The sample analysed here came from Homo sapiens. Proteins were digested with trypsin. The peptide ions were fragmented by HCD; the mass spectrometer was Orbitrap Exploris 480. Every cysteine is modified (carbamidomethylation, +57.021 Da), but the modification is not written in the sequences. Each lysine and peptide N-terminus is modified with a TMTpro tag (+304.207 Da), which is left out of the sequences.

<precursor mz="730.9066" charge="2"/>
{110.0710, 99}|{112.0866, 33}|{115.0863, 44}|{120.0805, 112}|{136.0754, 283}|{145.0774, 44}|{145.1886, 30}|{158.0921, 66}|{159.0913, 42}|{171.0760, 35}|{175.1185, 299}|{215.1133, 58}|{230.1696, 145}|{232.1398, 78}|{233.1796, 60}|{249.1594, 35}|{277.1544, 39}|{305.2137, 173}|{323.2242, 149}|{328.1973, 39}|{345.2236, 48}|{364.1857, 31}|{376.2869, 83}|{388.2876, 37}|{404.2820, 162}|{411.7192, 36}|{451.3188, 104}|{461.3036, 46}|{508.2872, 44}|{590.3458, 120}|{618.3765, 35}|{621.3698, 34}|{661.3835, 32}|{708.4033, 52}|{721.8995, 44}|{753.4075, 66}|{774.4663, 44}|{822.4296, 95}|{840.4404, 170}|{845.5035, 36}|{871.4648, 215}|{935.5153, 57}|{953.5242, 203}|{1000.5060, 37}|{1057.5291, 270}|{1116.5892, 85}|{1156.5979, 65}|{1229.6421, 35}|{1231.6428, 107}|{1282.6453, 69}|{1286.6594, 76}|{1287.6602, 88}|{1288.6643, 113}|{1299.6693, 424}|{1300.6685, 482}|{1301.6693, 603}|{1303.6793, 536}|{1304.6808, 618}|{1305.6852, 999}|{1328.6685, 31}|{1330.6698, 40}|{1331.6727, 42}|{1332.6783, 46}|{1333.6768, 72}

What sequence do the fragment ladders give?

Precursor at m/z 730.9066 and 2+, hence neutral mass 1459.799 Da.

y series read C-terminus first; origin at water plus a proton (19.018):
y1 175.1185: +156.1007 = R
y2 232.1398: +57.0213 = G
y3 345.2236: +113.0838 = L/I
y4 508.2872: +163.0636 = Y
y5 621.3698: +113.0826 = L/I
y6 708.4033: +87.0335 = S
y7 871.4648: +163.0615 = Y
y8 1000.5060: +129.0412 = E
y9 1057.5291: +57.0231 = G
Mass difference, last y ion to MH+: 403.28 = V with the terminal +304.21

b series, N-terminal end first, starting from the mass of a proton (1.007):
b1 404.2820: +403.2747 = V with the terminal +304.21
b2 461.3036: +57.0216 = G
b3 590.3458: +129.0422 = E
b4 753.4075: +163.0617 = Y
b5 840.4404: +87.0329 = S
b6 953.5242: +113.0838 = L/I
b7 1116.5892: +163.0650 = Y
What is left from the last b ion to MH+ less water: 326.21 = unidentified residues

Answer: the peptide is VGEYSLYIGR, with calculated mass 1459.800 Da. The masses do not tell L from I, so that choice is not read from the ladders.

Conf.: very strong, 99%
Assigned peaks: 112.0866 (imm. R-NH3), 136.0754 (imm. Y), 158.0921 (y1-NH3+), 175.1185 (y1+), 215.1133 (y2-NH3+), 232.1398 (y2+), 305.2137 (intact tag), 328.1973 (y3-NH3+), 345.2236 (y3+), 364.1857 (int(YSL)), 376.2869 (a1+), 404.2820 (b1+), 461.3036 (b2+), 508.2872 (y4+), 590.3458 (b3+), 621.3698 (y5+), 708.4033 (y6+), 721.8995 (p-H2O++), 753.4075 (b4+), 822.4296 (b5-H2O+), 840.4404 (b5+), 871.4648 (y7+), 935.5153 (b6-H2O+), 953.5242 (b6+), 1000.5060 (y8+), 1057.5291 (y9+), 1116.5892 (b7+)